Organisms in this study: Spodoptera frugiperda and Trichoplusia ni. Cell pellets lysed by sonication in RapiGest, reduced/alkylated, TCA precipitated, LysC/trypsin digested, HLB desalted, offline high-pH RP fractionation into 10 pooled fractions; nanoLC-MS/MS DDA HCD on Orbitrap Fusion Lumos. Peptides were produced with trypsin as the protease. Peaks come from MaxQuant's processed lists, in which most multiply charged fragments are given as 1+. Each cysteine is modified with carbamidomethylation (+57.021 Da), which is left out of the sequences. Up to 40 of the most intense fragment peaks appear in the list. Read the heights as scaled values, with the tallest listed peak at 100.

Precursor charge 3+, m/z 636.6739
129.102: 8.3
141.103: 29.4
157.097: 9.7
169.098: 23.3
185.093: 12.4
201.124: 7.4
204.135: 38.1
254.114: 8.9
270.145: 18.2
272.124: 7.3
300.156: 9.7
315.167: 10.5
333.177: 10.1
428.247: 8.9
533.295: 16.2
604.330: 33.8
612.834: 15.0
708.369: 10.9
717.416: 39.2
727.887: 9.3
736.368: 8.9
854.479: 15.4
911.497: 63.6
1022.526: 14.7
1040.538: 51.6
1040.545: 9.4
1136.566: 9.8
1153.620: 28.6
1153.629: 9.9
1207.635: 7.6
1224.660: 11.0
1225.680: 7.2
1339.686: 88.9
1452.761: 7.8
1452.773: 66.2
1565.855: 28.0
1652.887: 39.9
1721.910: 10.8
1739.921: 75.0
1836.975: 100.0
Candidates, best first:
- APSSLLDALEGHLASLEGK 0.99
Modifications: none
Elemental formula: C83H138N22O29
Error: -0.1 ppm
Matched intensity: 91%
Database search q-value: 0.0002
Peaks accounted for: y1-H2O 129.10 | a2 141.10 | int PS-CO 157.10 | b2 169.10 | int PS 185.09 | int SL 201.12 | y2 204.14 | int PSS-H2O 254.11 | int PSS 272.12 | int LDA 300.16 | y3-H2O 315.17 | y3 333.18 | y4-H2O 428.25 | y5 533.30 | y6 604.33 | y12^2 612.83 | y7 717.42 | y8 854.48 | y9 911.50 | y10-H2O 1022.53 | y10 1040.54 | y11 1153.62 | y12-NH3 1207.64 | y12 1224.66 | y13 1339.69 | y14 1452.77 | y15 1565.86 | y16 1652.89 | y17-H2O 1721.91 | y17 1739.92 | y18 1836.98